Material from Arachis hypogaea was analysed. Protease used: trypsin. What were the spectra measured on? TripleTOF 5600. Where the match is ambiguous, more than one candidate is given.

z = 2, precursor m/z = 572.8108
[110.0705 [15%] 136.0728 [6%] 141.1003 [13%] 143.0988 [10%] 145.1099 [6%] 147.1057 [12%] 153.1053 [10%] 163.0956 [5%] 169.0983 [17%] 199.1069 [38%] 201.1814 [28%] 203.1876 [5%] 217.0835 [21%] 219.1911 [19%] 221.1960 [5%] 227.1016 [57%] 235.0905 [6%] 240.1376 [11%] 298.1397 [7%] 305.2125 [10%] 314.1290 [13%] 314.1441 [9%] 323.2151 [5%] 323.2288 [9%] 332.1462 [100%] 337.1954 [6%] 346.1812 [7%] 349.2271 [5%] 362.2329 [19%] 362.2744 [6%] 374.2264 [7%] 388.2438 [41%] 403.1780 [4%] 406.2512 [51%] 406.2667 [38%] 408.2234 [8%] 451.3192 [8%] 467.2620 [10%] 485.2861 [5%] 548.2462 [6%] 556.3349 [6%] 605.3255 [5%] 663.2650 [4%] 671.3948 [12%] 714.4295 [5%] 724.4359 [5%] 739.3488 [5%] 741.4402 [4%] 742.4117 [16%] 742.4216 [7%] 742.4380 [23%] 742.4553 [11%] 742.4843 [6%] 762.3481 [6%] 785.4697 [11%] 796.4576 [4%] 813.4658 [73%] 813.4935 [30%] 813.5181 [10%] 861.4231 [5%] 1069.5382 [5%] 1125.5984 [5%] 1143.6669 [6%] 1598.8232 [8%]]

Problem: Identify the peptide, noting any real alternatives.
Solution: (+304.21)-TPAPAAPES
Match probability: 0.99
Could also be: n/a

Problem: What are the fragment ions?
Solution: 235.0905 y2 | 332.1462 y3 | 403.1780 y4 | 739.3488 y8 | 406.2667 b1 | 671.3948 b4 | 742.4380 b5 | 813.4658 b6 | 217.0835 y2-H2O | 314.1290 y3-H2O | 556.3349 b3-H2O | 724.4359 b5-H2O | 785.4697 a6 | 408.2234 int PAPAA | 305.2125 whole tag